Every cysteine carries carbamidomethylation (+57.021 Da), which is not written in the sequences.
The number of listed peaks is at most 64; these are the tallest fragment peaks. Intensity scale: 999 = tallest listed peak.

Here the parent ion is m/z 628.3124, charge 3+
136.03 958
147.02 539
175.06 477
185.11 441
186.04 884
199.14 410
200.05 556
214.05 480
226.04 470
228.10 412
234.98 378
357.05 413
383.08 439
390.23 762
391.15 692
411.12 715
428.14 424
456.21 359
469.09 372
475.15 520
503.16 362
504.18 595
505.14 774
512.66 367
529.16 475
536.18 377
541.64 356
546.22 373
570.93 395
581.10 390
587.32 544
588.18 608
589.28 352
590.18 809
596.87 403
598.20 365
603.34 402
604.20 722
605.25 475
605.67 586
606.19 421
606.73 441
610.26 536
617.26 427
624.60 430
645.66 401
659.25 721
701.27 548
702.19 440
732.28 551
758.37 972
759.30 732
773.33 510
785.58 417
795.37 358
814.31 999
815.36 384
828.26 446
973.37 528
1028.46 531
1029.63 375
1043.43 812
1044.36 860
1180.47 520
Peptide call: TM[Oxidation]AAILENYQQVDGSVK 99%
Molecular formula: C80H131N21O29S | Calculated mass: 1881.9142 Da | Precursor mass error: +0.6 ppm | Explained intensity: 18% | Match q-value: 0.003 | Protein: Serine--tRNA ligase (serS, Q10YR2) | Protein positions: 395-411 | Stretches of unproven order: T1-I5, E7-Q10, G14-V16
Fragment matches: immonium Y at 136.03, y1 at 147.02, y2-H2O at 228.10, y4 at 390.23, b5 at 504.18, y5 at 505.14, y9 2+ or b9 2+ at 512.66, y6 at 604.20, b6 at 617.26, y7 at 732.28

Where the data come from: This sample is of Trichodesmium erythraeum IMS101 origin. The sample: strain: IMS101. The proteins were cleaved with trypsin. The peptides were measured on Orbitrap Fusion. Fragment tolerance: 0.5 m/z.